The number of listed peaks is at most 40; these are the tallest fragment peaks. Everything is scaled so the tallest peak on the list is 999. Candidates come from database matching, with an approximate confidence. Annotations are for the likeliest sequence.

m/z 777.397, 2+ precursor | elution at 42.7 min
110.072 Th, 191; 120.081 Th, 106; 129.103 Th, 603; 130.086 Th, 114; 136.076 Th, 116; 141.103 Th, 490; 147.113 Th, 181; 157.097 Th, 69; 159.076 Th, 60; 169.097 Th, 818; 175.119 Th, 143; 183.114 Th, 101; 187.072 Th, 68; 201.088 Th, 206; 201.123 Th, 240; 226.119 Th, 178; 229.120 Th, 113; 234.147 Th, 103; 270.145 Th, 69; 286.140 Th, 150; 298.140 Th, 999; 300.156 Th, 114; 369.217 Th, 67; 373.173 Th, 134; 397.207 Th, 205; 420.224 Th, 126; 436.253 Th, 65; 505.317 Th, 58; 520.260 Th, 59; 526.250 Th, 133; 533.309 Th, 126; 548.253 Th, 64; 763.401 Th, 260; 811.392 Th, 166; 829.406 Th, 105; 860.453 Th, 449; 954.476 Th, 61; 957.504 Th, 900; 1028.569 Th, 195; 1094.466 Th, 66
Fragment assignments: y1 +K (147.113), y6 (763.401), y7 +P (860.453), y8 +P (957.504), b2 +PA (169.097), b3 +E (298.140), b4 +V (397.207), b5 +E (526.250), y1-H2O (129.103), y1-NH3 (130.086), a2 (141.103), a3 (270.145), internal AE (201.088), internal EV-CO (201.123), internal PQ (226.119), internal EV (229.120), internal AEV (300.156), internal PPPQ (420.224), internal PPQI (436.253), internal PPPQI (533.309), Y immonium (136.076)
Sequence: PAEVEAPPPQIYDK - secure, 99%
Chemical formula: C71H108N16O23; Intensity explained: 77%; Backbone bonds with an ion: 8 of 13; Measured neutral mass: 1552.779 Da; Cleavage: one end was not made by the enzyme

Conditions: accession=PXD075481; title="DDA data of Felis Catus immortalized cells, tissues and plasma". Taxon: Felis catus. Recorded for this sample: material: brain tissue; health: healthy. The peptides result from digestion with trypsin. Tandem mass spectra were obtained on Q Exactive HF by means of HCD fragmentation.